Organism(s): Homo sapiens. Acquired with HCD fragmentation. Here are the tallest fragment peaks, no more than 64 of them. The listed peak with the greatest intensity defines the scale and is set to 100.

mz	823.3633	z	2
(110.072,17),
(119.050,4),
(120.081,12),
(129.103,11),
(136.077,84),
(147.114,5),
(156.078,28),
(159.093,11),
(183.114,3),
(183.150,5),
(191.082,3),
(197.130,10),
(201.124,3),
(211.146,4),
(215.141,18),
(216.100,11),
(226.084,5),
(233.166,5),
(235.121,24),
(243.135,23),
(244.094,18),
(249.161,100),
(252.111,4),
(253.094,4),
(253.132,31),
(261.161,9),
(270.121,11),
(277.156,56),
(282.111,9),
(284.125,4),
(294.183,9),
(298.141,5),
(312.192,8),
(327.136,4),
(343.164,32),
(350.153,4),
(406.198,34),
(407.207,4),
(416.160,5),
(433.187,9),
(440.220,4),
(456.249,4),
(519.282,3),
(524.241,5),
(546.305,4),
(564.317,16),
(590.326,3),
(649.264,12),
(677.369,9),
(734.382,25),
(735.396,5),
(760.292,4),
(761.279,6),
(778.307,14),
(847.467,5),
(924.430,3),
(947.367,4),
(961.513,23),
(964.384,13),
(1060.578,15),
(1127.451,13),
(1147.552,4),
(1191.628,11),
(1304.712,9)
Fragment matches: 249.161: a2 | 136.077: Y immonium | 277.156: b2 | 406.198: b3 | 156.078: y1 | 243.135: internal LE | 215.141: internal LE-CO | 110.072: H immonium | 778.307: y6 | 964.384: y7 | 1127.451: y8 | 649.264: y5 | 159.093: W immonium | 270.121: y2 | 433.187: y3 | 761.279: y6-NH3 | 416.160: y3-NH3 | 350.153: internal YW | 760.292: y6-H2O | 947.367: y7-NH3 | 252.111: y2-H2O | 253.094: y2-NH3 | 519.282: b4
Best candidate: YLEIYWETDYNH (prob. 99%)
Molecular formula: C78H100N16O24 | Precursor mass error: +1.5 ppm | Share of listed intensity explained: 55% | Backbone bonds with an ion: 9 of 11 | Protein: Calpain-8 (CAPN8, A6NHC0) | Protein positions: 610-621 | Protein's organism: Homo sapiens